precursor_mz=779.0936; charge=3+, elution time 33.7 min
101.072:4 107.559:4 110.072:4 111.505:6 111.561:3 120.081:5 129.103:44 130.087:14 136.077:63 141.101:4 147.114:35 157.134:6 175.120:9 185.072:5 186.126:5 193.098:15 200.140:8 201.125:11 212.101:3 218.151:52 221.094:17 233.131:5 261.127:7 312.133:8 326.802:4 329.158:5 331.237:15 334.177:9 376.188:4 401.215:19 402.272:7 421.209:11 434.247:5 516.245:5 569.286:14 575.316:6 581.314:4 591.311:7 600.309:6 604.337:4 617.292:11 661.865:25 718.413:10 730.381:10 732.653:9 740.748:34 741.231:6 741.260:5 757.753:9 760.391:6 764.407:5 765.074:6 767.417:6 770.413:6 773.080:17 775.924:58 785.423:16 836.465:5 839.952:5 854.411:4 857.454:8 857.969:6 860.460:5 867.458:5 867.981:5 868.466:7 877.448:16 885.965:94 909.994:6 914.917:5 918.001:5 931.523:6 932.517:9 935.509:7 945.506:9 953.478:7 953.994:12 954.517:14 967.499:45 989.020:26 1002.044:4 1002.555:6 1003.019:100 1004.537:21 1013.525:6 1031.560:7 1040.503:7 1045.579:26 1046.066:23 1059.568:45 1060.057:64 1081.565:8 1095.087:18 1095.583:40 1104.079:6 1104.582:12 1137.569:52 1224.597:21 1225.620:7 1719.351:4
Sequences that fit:
- DGRVPLQTLRADIDYGYAIAK, probability 99%
Molecular formula: C104H167N29O32
Bonds covered: 14 of 20
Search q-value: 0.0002
Protein match: Small ribosomal subunit protein uS3 (rpsC, A0A4P6HMI5)
Location: 169-189
Measured neutral mass: 2334.259 Da
Interpreted peaks: 147.114 is y1, 218.151 is y2, 331.237 is y3, 402.272 is y4, 785.423 is y7, 1013.525 is y9, 600.309 is y11++, 954.517 is y17++, 740.748 is y20+++, 329.158 is b3, 434.247 is b8++, 661.865 is b12++, 718.413 is b13++, 775.924 is b14++, 857.454 is b15++, 885.965 is b16++, 967.499 is b17++, 1003.019 is b18++, 1059.568 is b19++, 1095.087 is b20++, 129.103 is y1-H2O, 130.087 is y1-NH3, 200.140 is y2-H2O, 201.125 is y2-NH3, 945.506 is y17-H2O++, 312.133 is b3-NH3, 767.417 is b14-NH3++, 877.448 is b16-NH3++, 773.080 is parent-H2O+++, 101.072 is Imm-Q, 136.077 is Imm-Y, 1095.583 is b20++ iso1
Likely co-fragmented peptide: GYLSPYFITDPER (2+), giving 175.120 is y1, 221.094 is b2, 334.177 is b3, 401.215 is y3, 421.209 is b4, 516.245 is y4, 617.292 is y5, 730.381 is y6, 1137.569 is y9, 1224.597 is y10

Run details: The digest was prepared with trypsin. Instrument: Orbitrap Exploris 480; fragmentation: HCD.